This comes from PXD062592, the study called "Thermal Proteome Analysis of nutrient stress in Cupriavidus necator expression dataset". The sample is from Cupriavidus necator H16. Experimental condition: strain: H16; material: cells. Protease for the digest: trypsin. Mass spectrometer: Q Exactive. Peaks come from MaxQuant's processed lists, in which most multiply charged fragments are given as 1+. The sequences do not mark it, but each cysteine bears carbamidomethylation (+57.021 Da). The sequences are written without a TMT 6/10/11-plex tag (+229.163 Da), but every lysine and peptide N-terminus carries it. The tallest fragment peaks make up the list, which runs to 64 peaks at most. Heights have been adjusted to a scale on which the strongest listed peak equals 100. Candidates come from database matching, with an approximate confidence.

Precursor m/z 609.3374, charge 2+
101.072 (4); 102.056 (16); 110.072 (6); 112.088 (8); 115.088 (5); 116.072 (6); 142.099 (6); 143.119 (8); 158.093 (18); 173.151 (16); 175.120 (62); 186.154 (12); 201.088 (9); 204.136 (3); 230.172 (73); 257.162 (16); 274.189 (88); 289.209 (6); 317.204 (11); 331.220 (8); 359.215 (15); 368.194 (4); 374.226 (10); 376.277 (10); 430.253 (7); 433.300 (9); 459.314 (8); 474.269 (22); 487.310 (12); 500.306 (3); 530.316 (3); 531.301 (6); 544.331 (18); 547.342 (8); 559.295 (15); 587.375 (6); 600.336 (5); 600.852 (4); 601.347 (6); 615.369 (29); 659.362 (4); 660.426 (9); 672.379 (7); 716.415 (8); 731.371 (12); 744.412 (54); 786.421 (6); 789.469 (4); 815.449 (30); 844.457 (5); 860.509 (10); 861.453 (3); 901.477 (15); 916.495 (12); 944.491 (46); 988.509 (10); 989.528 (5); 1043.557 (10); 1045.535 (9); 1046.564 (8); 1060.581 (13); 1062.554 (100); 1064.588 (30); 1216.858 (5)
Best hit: SGLGAEAEVR
Conf.: 0.99
Other candidates: none
PTMs: only the fixed ones | Formula: C48[13C]4H89N14[15N]O18 | Monoisotopic mass: 1216.6615 Da | Precursor mass error: -1.0 ppm | Cleavages seen: 9 of 9 | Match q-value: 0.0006 | Protein's organism: Cupriavidus necator | Peptide ends: one end was not made by the enzyme | Residues the ladder does not order: none
Fragment annotation: 175.12 = y1; 274.19 = y2; 474.27 = y4; 731.37 = y7; 844.46 = y8; 901.48 = y9; 317.20 = b1; 374.23 = b2; 487.31 = b3; 544.33 = b4; 615.37 = b5; 744.41 = b6; 815.45 = b7; 944.49 = b8; 1043.56 = b9; 158.09 = y1-NH3; 257.16 = y2-NH3; 289.21 = a1; 459.31 = a3; 587.38 = a5; 716.42 = a6; 916.50 = a8; 600.34 = precursor-H2O²⁺; 201.09 = int AE; 102.06 = E immonium; 112.09 = R-NH3 immonium; 230.17 = cleaved tag